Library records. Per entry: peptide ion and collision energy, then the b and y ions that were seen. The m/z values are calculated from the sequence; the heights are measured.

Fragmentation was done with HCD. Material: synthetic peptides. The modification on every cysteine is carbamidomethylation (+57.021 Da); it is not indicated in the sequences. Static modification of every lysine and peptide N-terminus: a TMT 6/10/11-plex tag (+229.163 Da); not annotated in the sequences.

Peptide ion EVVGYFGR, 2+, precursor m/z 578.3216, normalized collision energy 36
175.119 410 y1
232.140 50 y2
359.213 550 b1
379.209 90 y3
458.281 410 b2
542.272 60 y4
557.350 280 b3
599.294 280 y5
614.371 1000 b4
698.362 360 y6
777.434 830 b5
797.430 660 y7
924.503 240 b6
981.524 280 b7

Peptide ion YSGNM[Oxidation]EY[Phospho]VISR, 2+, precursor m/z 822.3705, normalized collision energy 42
175.119 1000 y1
262.151 560 y2
375.235 150 y3
393.234 580 b1
423.691 110 y6++
474.303 130 y4
480.266 320 b2
537.287 220 b3
651.330 520 b4
717.333 220 y5
798.365 60 b5
846.376 210 y6
927.408 160 b6

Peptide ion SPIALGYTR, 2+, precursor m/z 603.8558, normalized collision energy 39
175.119 620 y1
276.167 80 y2
317.202 1000 b1
414.255 30 b2
439.230 30 y3
445.758 20 y8++
496.251 130 y4
527.339 260 b3
598.376 620 b4
609.336 120 y5
680.373 210 y6
711.460 220 b5
768.482 450 b6
793.457 80 y7
890.509 770 y8
931.545 120 b7
1032.593 90 b8

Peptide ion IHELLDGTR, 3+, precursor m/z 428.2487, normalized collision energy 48
175.119 320 y1
240.660 120 b2++
276.167 30 y2
305.182 30 b3++
333.188 520 y3
343.254 1000 b1
448.215 90 y4
480.313 360 b2
561.299 50 y5
609.356 50 b3
674.383 20 y6